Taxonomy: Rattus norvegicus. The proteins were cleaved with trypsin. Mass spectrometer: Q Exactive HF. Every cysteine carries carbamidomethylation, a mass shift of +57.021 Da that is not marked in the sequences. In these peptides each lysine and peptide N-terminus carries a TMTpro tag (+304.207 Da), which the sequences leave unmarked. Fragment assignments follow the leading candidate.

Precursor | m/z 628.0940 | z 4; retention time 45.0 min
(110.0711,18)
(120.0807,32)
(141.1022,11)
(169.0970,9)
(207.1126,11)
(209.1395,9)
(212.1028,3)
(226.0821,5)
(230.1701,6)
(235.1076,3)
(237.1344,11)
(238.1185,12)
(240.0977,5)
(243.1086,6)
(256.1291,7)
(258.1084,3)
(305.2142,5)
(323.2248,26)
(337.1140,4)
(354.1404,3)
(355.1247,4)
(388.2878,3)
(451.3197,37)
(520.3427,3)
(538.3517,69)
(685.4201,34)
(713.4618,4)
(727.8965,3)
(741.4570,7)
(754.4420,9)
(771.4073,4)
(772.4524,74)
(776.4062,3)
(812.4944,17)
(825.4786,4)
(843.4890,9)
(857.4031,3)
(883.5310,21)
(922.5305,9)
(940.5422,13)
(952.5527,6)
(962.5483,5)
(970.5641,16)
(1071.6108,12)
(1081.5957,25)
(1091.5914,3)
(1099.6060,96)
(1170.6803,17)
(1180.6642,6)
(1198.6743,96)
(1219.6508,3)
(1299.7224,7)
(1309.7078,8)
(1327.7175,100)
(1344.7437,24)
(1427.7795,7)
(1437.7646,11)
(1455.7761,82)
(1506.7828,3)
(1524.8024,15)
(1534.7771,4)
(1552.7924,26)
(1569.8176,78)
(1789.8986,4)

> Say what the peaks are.
451.32 = y1, 538.35 = y2, 685.42 = y3, 772.45 = y4, 843.49 = y5, 940.54 = y6, 741.46 = b4, 812.49 = b5, 883.53 = b6, 970.56 = b7, 1099.61 = b8, 1198.67 = b9, 1327.72 = b10, 1455.78 = b11, 1569.82 = b12, 520.34 = y2-H2O, 754.44 = y4-H2O, 825.48 = y5-H2O, 922.53 = y6-H2O, 952.55 = b7-H2O, 1081.60 = b8-H2O, 1180.66 = b9-H2O, 1309.71 = b10-H2O, 1437.76 = b11-H2O, 1552.79 = b12-NH3, 776.41 = b12-H2O++, 713.46 = a4, 1071.61 = a8, 1170.68 = a9, 1299.72 = a10, 1427.78 = a11, 141.10 = int(PA-CO), 169.10 = int(PA), 207.11 = int(SF-CO), 212.10 = int(NP), 235.11 = int(SF), 238.12 = int(PAS-H2O), 240.10 = int(EQ-H2O), 243.11 = int(QN), 256.13 = int(PAS), 258.11 = int(EQ), 110.07 = immonium H, 120.08 = immonium F, 305.21 = tag ion

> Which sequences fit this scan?
HVSIAASEVEQNPASFSK 0.99

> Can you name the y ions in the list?
y1, y2, y3, y4, y5 and y6.

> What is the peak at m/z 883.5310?
Assignment for m/z 883.5310: b6, i.e. the first 6 residues (HVSIAA), charge 1+.

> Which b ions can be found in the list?
b4, b5, b6, b7, b8, b9, b10, b11 and b12.

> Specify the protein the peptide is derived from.
Metabotropic glycine receptor (Gpr158, D4A6L0), residues 1024 to 1041.